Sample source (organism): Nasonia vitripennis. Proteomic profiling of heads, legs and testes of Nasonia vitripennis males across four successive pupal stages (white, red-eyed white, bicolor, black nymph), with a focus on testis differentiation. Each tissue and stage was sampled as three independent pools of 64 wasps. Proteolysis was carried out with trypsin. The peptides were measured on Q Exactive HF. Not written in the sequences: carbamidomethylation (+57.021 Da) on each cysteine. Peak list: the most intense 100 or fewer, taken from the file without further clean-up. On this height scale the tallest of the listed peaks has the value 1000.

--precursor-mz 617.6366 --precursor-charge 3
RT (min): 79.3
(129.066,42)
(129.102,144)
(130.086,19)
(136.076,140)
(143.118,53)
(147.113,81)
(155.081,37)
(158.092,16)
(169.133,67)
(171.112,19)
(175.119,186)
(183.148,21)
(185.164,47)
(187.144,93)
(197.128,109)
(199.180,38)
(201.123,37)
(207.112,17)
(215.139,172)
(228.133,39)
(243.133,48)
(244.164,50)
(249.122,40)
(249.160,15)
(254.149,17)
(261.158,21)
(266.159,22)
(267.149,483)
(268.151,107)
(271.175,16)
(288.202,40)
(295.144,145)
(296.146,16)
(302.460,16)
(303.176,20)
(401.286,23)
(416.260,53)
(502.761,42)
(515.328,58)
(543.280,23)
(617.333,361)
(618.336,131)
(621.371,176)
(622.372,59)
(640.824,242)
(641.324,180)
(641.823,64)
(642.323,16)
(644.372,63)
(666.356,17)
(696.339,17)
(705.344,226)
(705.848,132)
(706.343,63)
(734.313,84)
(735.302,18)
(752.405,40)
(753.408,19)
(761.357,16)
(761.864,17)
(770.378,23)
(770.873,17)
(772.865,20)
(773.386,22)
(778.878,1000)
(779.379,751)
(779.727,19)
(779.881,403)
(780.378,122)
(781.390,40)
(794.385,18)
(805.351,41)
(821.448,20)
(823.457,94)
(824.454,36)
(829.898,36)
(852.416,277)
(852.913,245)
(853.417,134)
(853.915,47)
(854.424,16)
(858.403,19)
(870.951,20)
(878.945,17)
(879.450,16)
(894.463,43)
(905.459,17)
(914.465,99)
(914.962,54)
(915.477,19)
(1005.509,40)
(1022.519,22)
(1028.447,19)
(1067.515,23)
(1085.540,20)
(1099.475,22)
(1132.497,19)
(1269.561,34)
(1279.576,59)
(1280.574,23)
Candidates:
1) FFFEGREDAMGYIIR 99%
PTMs: none | Precursor error: +3.1 ppm | Bonds covered: 11 of 14 | Protein match: Uncharacterized protein (A0A7M7Q3P4) | Location: 940-954 | Protein's organism: Nasonia vitripennis
Annotation: 136.076 imm(Y) | 158.092 y1-NH3 | 175.119 y1 | 267.149 a2 | 268.151 a2 isotope | 271.175 y2-NH3 | 288.202 y2 | 295.144 b2 | 296.146 b2 isotope | 401.286 y3 | 621.371 y5 | 622.372 y5 isotope | 640.824 y11++ | 641.324 y11++ isotope | 641.823 y11++ 2nd isotope | 642.323 y11++ 3rd isotope | 696.339 y12-H2O++ | 705.344 y12++ | 705.848 y12++ isotope | 752.405 y6 | 753.408 y6 isotope | 778.878 y13++ | 779.379 y13++ isotope | 779.881 y13++ 2nd isotope | 780.378 y13++ 3rd isotope | 823.457 y7 | 824.454 y7 isotope | 852.416 y14++ | 852.913 y14++ isotope | 853.417 y14++ 2nd isotope | 853.915 y14++ 3rd isotope | 1028.447 b8 | 1067.515 y9 | 1099.475 b9